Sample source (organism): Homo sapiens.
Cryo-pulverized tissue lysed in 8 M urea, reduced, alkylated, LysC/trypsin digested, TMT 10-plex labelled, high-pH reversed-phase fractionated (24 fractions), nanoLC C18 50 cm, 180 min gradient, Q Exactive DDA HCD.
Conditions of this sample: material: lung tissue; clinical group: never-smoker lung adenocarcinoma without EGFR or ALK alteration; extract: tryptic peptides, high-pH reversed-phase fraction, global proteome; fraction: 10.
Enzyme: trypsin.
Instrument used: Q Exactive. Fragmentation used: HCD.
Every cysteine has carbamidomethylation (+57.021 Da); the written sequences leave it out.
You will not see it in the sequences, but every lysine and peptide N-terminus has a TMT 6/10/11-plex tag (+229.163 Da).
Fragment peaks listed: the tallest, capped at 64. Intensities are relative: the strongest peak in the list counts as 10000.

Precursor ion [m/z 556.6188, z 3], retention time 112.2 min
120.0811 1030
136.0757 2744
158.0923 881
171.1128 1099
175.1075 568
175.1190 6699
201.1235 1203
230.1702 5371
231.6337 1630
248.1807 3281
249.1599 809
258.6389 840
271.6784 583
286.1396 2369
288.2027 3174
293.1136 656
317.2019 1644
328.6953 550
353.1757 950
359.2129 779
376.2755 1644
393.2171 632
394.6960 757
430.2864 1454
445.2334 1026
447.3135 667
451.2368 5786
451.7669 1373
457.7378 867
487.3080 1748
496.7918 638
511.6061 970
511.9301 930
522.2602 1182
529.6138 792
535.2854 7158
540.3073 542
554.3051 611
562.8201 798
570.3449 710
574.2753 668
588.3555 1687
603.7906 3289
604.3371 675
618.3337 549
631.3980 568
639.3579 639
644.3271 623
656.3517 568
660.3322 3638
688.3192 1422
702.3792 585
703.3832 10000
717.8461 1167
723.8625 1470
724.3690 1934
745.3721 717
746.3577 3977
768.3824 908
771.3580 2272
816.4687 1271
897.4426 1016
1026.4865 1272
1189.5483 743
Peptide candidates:
#1 SLGTDLM[+15.9949]NEMRR (prob. 99%)
Calculated monoisotopic mass: 1666.8334 Da; Error: +0.7 ppm; Matched intensity: 41%; Backbone bonds with an ion: 9 of 11; Protein match: Integrin beta-1 (ITGB1, P05556); Protein positions: 164-175; Protein's organism: Homo sapiens; Observed mass: 1666.835 Da
Annotated peaks:
b5: 703.3832
precursor-64^3: 535.2854
y1: 175.1190
whole tag: 230.1702
b3: 487.3080
b4: 588.3555
b1: 317.2019
y3^2: 231.6337
b2: 430.2864
y5-17: 688.3192
b6: 816.4687
y3-17: 445.2334
y5^2: 353.1757
y1-17: 158.0923
b4-18: 570.3449
y4-17: 574.2753